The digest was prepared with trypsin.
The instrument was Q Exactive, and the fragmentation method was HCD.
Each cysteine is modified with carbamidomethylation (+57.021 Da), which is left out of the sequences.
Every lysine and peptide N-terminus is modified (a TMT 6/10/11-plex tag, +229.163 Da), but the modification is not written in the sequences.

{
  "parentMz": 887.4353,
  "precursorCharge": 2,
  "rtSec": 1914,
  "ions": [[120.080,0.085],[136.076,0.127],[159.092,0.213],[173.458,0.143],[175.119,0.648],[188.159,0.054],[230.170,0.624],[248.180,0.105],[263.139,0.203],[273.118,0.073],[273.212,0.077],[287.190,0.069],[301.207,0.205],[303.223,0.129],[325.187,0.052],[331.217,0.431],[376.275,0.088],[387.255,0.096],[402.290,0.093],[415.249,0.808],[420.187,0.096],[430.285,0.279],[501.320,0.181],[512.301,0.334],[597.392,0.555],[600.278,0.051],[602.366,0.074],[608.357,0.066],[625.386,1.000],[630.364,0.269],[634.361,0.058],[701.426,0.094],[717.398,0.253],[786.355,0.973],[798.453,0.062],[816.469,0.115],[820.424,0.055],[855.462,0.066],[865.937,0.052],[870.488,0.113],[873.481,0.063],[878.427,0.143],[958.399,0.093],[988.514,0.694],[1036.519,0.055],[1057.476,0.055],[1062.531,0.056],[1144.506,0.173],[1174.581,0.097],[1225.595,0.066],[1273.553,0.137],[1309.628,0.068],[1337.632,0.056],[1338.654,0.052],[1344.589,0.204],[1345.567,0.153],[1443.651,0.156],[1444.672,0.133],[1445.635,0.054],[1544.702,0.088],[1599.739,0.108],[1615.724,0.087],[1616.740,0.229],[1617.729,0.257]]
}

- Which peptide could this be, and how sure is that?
  TVAESVGDWYFDR (confidence 99%)

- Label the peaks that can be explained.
  120.080 -> imm(F) | 136.076 -> imm(Y) | 159.092 -> imm(W) | 175.119 -> y1 | 230.170 -> tag ion | 273.118 -> y2-NH3 | 303.223 -> a1 | 331.217 -> b1 | 402.290 -> a2 | 420.187 -> y3-NH3 | 430.285 -> b2 | 501.320 -> b3 | 600.278 -> y4 | 602.366 -> a4 | 630.364 -> b4 | 717.398 -> b5 | 786.355 -> y5 | 798.453 -> b6-H2O | 816.469 -> b6 | 855.462 -> b7-H2O | 873.481 -> b7 | 878.427 -> parent-H2O 2+ | 958.399 -> y7 | 988.514 -> b8 | 1057.476 -> y8 | 1144.506 -> y9 | 1174.581 -> b9 | 1273.553 -> y10 | 1337.632 -> b10 | 1344.589 -> y11 | 1443.651 -> y12 | 1599.739 -> b12